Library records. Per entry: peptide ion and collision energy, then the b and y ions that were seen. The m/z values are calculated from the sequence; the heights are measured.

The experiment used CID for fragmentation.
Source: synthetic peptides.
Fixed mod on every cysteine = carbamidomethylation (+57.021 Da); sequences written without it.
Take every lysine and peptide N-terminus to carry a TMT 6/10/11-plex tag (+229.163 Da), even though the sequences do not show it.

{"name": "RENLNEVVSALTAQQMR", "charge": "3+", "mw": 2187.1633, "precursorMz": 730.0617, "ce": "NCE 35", "moz": [493.267, 592.335, 671.370, 635.851, 1005.515, 542.801, 633.314, 847.445, 778.436, 1007.533, 918.483, 1104.583, 562.277, 734.361, 985.526, 877.984, 942.013, 1084.595, 428.746, 666.851, 602.329, 813.954, 780.414, 629.357, 434.218, 856.484, 515.314, 1203.651, 1183.663, 315.182, 386.271, 503.261, 723.872, 742.441, 459.745, 837.436, 1341.732, 371.724, 901.957, 1270.695, 306.159, 317.160, 424.226, 552.795, 1332.694, 1454.816, 1559.821], "ab": [100.0, 95.0, 86.0, 75.0, 73.0, 72.0, 60.0, 49.0, 40.0, 31.0, 28.0, 28.0, 26.0, 20.0, 20.0, 17.0, 17.0, 15.0, 12.0, 12.0, 11.0, 11.0, 10.0, 9.0, 8.0, 8.0, 7.0, 7.0, 6.0, 5.0, 5.0, 5.0, 5.0, 5.0, 4.0, 4.0, 4.0, 3.0, 3.0, 3.0, 2.0, 2.0, 2.0, 2.0, 2.0, 2.0, 1.0], "annotation": ["b6^2", "b8^2", "b10^2", "b9^2", "y9", "b7^2", "y5", "y7", "b12^2", "b16^2", "y8", "y10", "y4", "y6", "b6", "b14^2", "b15^2", "b7", "b5^2", "y12^2", "y11^2", "b13^2", "y14^2", "b3", "y3", "b5", "b2", "y11", "b8", "b3^2", "b1", "y9^2", "y13^2", "b4", "y8^2", "y15^2", "b10", "b4^2", "y16^2", "b9", "y2", "y5^2", "y7^2", "y10^2", "y12", "b11", "y14"]}

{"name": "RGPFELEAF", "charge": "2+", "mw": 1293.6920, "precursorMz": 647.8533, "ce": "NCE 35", "moz": [529.795, 565.314, 408.732, 465.274, 1058.583, 816.457, 929.541, 344.211, 386.271, 1129.620, 237.123, 687.414, 443.293], "ab": [100.0, 65.0, 23.0, 11.0, 8.0, 6.0, 6.0, 5.0, 3.0, 3.0, 2.0, 2.0, 1.0], "annotation": ["b7^2", "b8^2", "b5^2", "b6^2", "b7", "b5", "b6", "b4^2", "b1", "b8", "y2", "b4", "b2"]}

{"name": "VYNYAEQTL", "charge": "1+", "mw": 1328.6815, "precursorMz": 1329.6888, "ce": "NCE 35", "moz": [1097.547, 969.488, 1198.594, 840.445, 769.408, 606.345, 492.302, 1001.457, 561.288, 724.351], "ab": [100.0, 85.0, 61.0, 48.0, 46.0, 28.0, 10.0, 2.0, 1.0, 1.0], "annotation": ["b7", "b6", "b8", "b5", "b4", "b3", "b2", "y8", "y5", "y6"]}